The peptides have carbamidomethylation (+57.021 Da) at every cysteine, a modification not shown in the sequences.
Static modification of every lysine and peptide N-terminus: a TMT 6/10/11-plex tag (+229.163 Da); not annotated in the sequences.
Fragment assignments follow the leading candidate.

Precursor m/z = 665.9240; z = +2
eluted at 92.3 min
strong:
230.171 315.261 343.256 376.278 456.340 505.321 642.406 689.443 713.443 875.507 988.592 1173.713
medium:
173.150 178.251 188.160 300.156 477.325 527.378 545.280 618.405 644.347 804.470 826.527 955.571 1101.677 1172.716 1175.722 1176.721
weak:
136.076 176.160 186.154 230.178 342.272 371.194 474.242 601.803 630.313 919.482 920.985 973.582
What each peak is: cleaved tag (230.17), internal-LAD (300.16), a_1 (315.26), b_1 (343.26), internal-LADA (371.19), y_1 (376.28), b_2 (456.34), y_2 (505.32), b_3 (527.38), y_3 (618.41), b_4 (642.41), y_4 (689.44), b_5 (713.44), y_5 (804.47), b_6 (826.53), y_6 (875.51), b_7 (955.57), y_7 (988.59)
ID: ILADAIEK, probability 99%
Modifications: only the fixed ones; Monoisotopic mass: 1329.8273 Da; Precursor error: +4.6 ppm; Protein match: RNA polymerase, sigma 28 subunit, FliA/WhiG (Dhaf_4127, B8FTP4); Location: 185-192; Organism: Desulfitobacterium hafniense; Observed mass: 1329.833 Da; Order not fixed by the main ion series: none

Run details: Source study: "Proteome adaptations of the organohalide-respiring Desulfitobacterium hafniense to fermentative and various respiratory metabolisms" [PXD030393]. The biological source of the sample is Desulfitobacterium hafniense DCB-2. Conditions of this sample: strain: DCB-2; material: cells; extract: OFF-Gel peptide fraction; fraction: 02. The peptides result from digestion with trypsin. Instrument = Orbitrap Fusion Lumos; fragmentation = HCD.